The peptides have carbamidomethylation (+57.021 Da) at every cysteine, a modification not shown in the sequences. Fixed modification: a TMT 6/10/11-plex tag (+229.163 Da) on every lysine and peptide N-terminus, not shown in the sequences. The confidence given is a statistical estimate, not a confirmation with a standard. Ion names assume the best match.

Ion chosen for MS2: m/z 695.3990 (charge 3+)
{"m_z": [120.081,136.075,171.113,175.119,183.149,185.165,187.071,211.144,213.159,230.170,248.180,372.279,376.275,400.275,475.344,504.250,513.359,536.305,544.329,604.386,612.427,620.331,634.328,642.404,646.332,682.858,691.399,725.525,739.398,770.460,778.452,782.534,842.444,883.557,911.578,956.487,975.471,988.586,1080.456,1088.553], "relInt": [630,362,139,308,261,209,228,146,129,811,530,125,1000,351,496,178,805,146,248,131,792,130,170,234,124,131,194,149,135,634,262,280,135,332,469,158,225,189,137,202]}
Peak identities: 175.12 (y1), 230.17 (tag ion), 504.25 (y4), 513.36 (b3), 642.40 (b4), 770.46 (b5), 883.56 (b6), 975.47 (y8), 1088.55 (y9)
Likeliest peptide: LLGEQIILTEQLEAER (confidence 95%)
Chemical formula: C89[13C]4H159N22[15N]O30
Theoretical neutral mass: 2083.1728 Da
Error: +1.1 ppm
Share of listed intensity explained: 30%
Bonds covered: 8 of 15
From protein: Protein PET117 homolog, mitochondrial (PET117, Q6UWS5)
Taxon: Homo sapiens
Observed mass: 2083.175 Da

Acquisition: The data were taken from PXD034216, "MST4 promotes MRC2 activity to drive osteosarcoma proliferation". Material from Homo sapiens was analysed. Conditions of this sample: strain: SaOS-2; material: osteosarcoma cells; tmt mix: MST4 overexpression and empty vector control, three replicates each. Digestion: trypsin. MS instrument: Orbitrap Fusion | fragmentation: HCD.